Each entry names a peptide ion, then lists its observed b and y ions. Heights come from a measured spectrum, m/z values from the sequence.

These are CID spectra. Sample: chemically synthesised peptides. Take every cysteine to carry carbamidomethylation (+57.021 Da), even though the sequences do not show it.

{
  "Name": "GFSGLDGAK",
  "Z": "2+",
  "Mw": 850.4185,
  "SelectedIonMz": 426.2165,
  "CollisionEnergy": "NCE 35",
  "m_z": [205.097, 292.129, 324.172, 390.198, 503.282, 560.304, 647.336],
  "abundance": [300, 100, 33, 33, 33, 200, 999],
  "ion": ["b2+", "b3+", "y7++", "y4+", "y5+", "y6+", "y7+"]
}